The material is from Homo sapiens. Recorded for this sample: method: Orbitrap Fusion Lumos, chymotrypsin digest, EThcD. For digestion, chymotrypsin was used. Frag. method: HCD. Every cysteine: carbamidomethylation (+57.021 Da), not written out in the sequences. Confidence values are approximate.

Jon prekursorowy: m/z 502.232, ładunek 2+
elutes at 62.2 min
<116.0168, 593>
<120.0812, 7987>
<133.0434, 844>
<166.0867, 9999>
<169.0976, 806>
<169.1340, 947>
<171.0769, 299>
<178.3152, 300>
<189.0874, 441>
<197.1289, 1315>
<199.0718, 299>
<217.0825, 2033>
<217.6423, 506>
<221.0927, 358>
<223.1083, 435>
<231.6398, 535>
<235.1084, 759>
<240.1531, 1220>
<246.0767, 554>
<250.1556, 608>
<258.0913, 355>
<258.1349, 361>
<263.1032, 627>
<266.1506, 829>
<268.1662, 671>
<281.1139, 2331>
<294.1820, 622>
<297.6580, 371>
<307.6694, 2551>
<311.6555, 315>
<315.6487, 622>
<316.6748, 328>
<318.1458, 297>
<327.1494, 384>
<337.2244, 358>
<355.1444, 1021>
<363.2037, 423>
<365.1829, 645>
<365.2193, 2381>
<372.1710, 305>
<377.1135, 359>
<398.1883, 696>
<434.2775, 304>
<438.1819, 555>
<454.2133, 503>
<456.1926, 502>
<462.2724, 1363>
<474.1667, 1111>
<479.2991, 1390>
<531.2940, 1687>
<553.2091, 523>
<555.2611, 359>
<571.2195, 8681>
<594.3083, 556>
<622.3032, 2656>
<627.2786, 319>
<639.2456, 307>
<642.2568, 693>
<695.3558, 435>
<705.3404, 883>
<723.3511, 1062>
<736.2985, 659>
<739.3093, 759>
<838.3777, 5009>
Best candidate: VPAPPCTDF
Match confidence: highly likely, 95%
Next best: PVAPPCTDF, less likely, 5%
PTMs: only the fixed ones | Calculated monoisotopic mass: 1002.4481 Da | Bonds covered: 7 of 8 | Protein match: N-acetylmuramoyl-L-alanine amidase (PGLYRP2, Q96PD5) | Organism: Homo sapiens | Neutral mass: 1002.449 Da | Residues the ladder does not order: V1-P2
What each peak is for the first candidate: 120.0812 Imm-F | 133.0434 Imm-C(cam) | 166.0867 y1 | 169.0976 int. PA | 169.1340 a2 | 189.0874 int. TD-CO | 197.1289 b2 | 199.0718 int. TD-H2O | 217.0825 int. TD | 250.1556 b3-H2O | 258.0913 int. PC | 263.1032 y2-H2O | 266.1506 int. PAP | 268.1662 b3 | 281.1139 y2 | 337.2244 a4 | 355.1444 int. PPC | 363.2037 int. PAPP | 365.2193 b4 | 377.1135 int. CTD | 434.2775 a5 | 456.1926 int. PPCT | 462.2724 b5 | 474.1667 int. PCTD | 571.2195 int. PPCTD | 594.3083 a6 | 622.3032 b6 | 639.2456 y5 | 695.3558 a7 | 705.3404 b7-H2O | 723.3511 b7 | 736.2985 y6 | 838.3777 b8